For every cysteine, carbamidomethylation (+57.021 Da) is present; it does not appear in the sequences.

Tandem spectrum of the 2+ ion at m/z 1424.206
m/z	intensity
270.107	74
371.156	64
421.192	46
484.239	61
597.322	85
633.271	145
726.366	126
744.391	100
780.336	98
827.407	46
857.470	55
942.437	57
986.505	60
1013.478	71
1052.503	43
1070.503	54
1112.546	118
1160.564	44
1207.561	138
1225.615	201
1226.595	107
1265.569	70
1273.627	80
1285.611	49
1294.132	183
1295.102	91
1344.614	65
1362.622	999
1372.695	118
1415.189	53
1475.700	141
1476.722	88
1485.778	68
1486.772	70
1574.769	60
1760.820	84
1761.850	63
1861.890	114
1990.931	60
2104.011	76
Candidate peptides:
  IFPGDTILETGEVIPPMKEFPDQHH [99%]
Modifications: none
Bond coverage: 12 of 24
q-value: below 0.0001
Protein: NADH dehydrogenase [ubiquinone] 1 beta subcomplex subunit 6 (NDUFB6, O95139)
Precursor neutral mass: 2846.397 Da
Residues the ladder does not order: I1-F2, P3-I7, G11-E12, P16-E19, P21-D22, Q23-H25
Fragment annotation:
270.107	74	internal PGD
371.156	64	internal PGDT
421.192	46	y3
484.239	61	internal PGDTI
597.322	85	internal PGDTIL
633.271	145	y5
726.366	126	?
744.391	100	b7
780.336	98	y6
827.407	46	?
857.470	55	b8
942.437	57	?
986.505	60	b9
1013.478	71	?
1052.503	43	y18++
1070.503	54	?
1112.546	118	?
1160.564	44	?
1207.561	138	?
1225.615	201	?
1226.595	107	?
1265.569	70	y10
1273.627	80	b12
1285.611	49	y23-NH3++
1294.132	183	y23++
1295.102	91	?
1344.614	65	y11-H2O
1362.622	999	y11
1372.695	118	b13
1415.189	53	prec-H2O++
1475.700	141	y12
1476.722	88	?
1485.778	68	b14
1486.772	70	b14 M+1
1574.769	60	y13
1760.820	84	y15
1761.850	63	?
1861.890	114	y16
1990.931	60	y17
2104.011	76	y18

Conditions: Species in the dataset: Homo sapiens and Mus musculus. For digestion, trypsin was used. Instrument for these spectra: Q Exactive.